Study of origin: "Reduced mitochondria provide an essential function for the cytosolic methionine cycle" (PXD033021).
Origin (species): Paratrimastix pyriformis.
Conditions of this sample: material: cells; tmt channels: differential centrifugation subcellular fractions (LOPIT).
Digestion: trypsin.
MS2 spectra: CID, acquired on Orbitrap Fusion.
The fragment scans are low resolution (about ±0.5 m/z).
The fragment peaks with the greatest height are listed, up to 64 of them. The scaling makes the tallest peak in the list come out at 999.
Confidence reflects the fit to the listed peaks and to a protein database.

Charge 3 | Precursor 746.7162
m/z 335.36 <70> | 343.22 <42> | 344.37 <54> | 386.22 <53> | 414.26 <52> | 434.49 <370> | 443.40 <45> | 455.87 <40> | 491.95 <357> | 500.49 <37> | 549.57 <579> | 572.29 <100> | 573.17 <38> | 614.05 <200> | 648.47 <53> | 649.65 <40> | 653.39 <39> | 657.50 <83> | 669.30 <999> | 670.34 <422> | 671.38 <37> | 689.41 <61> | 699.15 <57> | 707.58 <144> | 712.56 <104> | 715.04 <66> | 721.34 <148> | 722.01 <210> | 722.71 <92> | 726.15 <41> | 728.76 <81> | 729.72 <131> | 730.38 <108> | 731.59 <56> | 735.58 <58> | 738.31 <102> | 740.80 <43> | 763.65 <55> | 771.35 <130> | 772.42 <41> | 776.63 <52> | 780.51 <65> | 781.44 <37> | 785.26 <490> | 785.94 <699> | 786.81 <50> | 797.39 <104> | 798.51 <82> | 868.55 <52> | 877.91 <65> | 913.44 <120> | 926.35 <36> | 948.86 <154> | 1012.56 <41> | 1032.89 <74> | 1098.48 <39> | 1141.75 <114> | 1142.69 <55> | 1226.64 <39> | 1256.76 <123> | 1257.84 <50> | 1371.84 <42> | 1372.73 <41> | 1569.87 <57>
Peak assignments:
335.36,y7²⁺
343.22,y3
386.22,b1
414.26,y4
434.49,b6²⁺
491.95,b7²⁺
549.57,b8²⁺
572.29,y6
573.17,y6 13C
614.05,b9²⁺
648.47,b10-H2O²⁺
653.39,a4
657.50,b10²⁺
669.30,y7
670.34,y7 13C
712.56,b11-H2O²⁺
721.34,b11²⁺
785.26,b12²⁺
797.39,y8
868.55,b14-H2O²⁺
913.44,b15²⁺
948.86,b16²⁺
1012.56,y10
1226.64,b9
1256.76,y12
1257.84,y12 13C
1569.87,b12
Possible sequences:
- (tmt)-RPVVADDDESQQPSAAPAR, probability 99%
Modified residues: a TMT 6/10/11-plex tag on the N-terminus; Chemical formula: C90[13C]4H153N28[15N]O34; Error: +1.3 ppm; Intensity explained: 61%; Bonds covered: 11 of 18; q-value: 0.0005; Source protein: protein-serine/threonine phosphatase (PAPYR_7188, A0ABQ8UDQ0); Taxon: Paratrimastix pyriformis; Observed mass: 2237.127 Da